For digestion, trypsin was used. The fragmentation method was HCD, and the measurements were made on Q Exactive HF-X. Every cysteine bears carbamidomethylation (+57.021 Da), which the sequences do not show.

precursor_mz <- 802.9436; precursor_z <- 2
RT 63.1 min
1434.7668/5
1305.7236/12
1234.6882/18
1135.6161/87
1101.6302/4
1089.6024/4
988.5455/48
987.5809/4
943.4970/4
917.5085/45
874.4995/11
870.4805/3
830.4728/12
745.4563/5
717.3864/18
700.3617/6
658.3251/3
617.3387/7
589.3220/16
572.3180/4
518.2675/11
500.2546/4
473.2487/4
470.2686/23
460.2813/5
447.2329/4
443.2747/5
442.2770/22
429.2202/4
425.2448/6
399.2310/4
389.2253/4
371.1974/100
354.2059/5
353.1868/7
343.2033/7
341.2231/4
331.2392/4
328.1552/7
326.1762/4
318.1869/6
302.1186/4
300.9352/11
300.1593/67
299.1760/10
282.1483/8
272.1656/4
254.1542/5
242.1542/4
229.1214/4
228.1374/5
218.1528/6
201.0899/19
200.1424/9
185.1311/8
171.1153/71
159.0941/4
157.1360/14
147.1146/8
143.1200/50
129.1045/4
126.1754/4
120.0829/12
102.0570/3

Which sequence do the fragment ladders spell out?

Precursor record: m/z 802.9436 | charge 2+ | neutral mass 1603.873 Da.

y ions read from the C-terminal end; the starting point is water plus a proton (19.018):
y1 147.1146: +128.0968 = K
y2 218.1528: +71.0382 = A
y3 331.2392: +113.0864 = L/I
y4 460.2813: +129.0421 = possibly E
y5 589.3220: +129.0407 = E
y6 717.3864: +128.0644 = Q
y7 830.4728: +113.0864 = L/I
y8 917.5085: +87.0357 = S
y9 988.5455: +71.0370 = A
y10 1135.6161: +147.0706 = F
y11 1234.6882: +99.0721 = V
y12 1305.7236: +71.0354 = A
y13 1434.7668: +129.0432 = E
What remains between the final y ion and the whole peptide (MH+)? 170.11 = tentatively A + V, or G + L/I, order unknown

With a proton (1.007) as the starting point, the b ladder from the N-terminus reads:
b2 171.1153: +170.1080 = tentatively A + V, or G + L/I, order unknown
b3 300.1593: +129.0440 = E
b4 371.1974: +71.0381 = A
b5 470.2686: +99.0712 = V
b6 617.3387: +147.0701 = F

That gives [gap 170.1080]EAVFASLQE[gap 129.0421]LAK; these steps do not settle the rest. Any L could be I.

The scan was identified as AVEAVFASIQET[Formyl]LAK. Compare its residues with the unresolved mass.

AV accounts for the 170.1080 gap (calc. 170.106).
T[Formyl] accounts for the 129.0421 gap (calc. 129.043).
Calculated mass 1603.846 Da; observed 1603.873 Da.

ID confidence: fairly high
Explained peaks: 102.0570 is imm. E; 120.0829 is imm. F; 129.1045 is y1-H2O; 143.1200 is a2; 147.1146 is y1; 157.1360 is internal LA-CO; 171.1153 is b2; 185.1311 is internal LA; 200.1424 is y2-H2O; 201.0899 is internal EA; 218.1528 is y2; 229.1214 is internal VE; 242.1542 is internal IQ; 272.1656 is a3; 282.1483 is b3-H2O; 300.1593 is b3; 318.1869 is internal AVF; 331.2392 is y3; 343.2033 is a4; 353.1868 is b4-H2O; 371.1974 is b4; 389.2253 is internal AVFA; 399.2310 is internal VEAV; 442.2770 is y4-H2O; 447.2329 is internal EAVF; 460.2813 is y4; 470.2686 is b5; 589.3220 is y5; 617.3387 is b6; 700.3617 is y6-NH3; 717.3864 is y6; 830.4728 is y7; 870.4805 is b9-H2O; 917.5085 is y8; 988.5455 is y9; 1135.6161 is y10; 1234.6882 is y11; 1305.7236 is y12; 1434.7668 is y13